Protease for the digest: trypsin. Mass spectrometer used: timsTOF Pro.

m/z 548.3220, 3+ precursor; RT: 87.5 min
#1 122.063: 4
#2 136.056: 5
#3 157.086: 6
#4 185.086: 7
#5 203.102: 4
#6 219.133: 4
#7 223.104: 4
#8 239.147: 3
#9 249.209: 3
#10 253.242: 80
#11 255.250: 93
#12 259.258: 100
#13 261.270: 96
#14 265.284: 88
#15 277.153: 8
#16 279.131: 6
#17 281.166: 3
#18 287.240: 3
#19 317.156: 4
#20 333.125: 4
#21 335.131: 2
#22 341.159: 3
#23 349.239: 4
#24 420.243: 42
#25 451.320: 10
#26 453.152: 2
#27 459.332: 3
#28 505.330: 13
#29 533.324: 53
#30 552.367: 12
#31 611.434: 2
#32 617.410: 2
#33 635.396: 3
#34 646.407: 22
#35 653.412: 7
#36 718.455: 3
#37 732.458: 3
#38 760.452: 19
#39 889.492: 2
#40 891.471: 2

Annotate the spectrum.
451.320 = y1 +K[+304.2071], 552.367 = y2 +T, 653.412 = y3 +T, 420.243 = b1 +[+304.2071]-D, 533.324 = b2 +I, 646.407 = b3 +I, 760.452 = b4 +N, 889.492 = b5 +E, 635.396 = y3-18, 505.330 = a2, 732.458 = a4

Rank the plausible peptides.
{"[+304.2071]-DIINETTTK[+304.2071]": "firm, 99%"}

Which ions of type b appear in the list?
b1, b2, b3, b4 and b5.